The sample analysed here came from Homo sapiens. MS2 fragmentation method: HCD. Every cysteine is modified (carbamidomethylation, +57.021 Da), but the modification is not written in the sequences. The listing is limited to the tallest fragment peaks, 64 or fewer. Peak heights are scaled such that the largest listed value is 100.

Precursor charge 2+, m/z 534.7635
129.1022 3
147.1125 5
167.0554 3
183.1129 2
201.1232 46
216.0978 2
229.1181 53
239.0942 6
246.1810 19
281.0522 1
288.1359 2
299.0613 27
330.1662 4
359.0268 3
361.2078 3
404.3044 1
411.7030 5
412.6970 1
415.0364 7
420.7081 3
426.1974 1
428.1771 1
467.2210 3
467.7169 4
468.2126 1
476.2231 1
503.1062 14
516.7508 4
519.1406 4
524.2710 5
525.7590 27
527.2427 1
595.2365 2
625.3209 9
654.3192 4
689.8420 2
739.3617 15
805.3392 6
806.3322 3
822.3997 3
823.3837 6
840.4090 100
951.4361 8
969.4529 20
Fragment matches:
147.1125	y1 +K
246.1810	y2 +V
361.2078	y3 +D
524.2710	y4 +Y
625.3209	y5 +T
739.3617	y6 +N
840.4090	y7 +T
420.7081	y7^2+
969.4529	y8 +E
229.1181	b2 +VE
330.1662	b3 +T
129.1022	y1-H2O
822.3997	y7-H2O
823.3837	y7-NH3
411.7030	y7-H2O^2+
951.4361	y8-H2O
476.2231	y8-H2O^2+
426.1974	b4-H2O
527.2427	b5-H2O
805.3392	b7-H2O
201.1232	a2
525.7590	parent-H2O^2+
216.0978	int. TN
Proposed peptide: VETNTYDVK, probability 99%
Mods: none
Monoisotopic mass: 1067.5135 Da
Precursor mass error: -1.0 ppm
Intensity explained: 78%
Protein: Advillin (AVIL, O75366)
Protein positions: 126-134
Protein's organism: Homo sapiens
Order not shown by the fragments: none